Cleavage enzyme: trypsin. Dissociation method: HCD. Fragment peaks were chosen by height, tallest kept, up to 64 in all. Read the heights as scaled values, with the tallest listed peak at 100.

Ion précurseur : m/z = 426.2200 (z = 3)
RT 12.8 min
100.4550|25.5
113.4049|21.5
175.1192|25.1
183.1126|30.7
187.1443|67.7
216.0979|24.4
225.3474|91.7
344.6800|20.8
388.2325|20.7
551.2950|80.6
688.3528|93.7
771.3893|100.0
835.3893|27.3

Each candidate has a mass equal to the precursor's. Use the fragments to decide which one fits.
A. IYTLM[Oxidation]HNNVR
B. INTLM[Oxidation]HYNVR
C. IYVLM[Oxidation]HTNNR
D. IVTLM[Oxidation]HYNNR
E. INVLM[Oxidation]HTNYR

(B)
For the b and y ions, the match counts are 2 for A, 6 for B, 1 for C, 1 for D and 1 for E.

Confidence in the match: 0.99
Peak annotations: 771.3893: y6-CH4SO, 688.3528: y5, 551.2950: y4, 835.3893: y6, 175.1192: y1, 216.0979: int NT, 344.6800: y5++, 388.2325: y3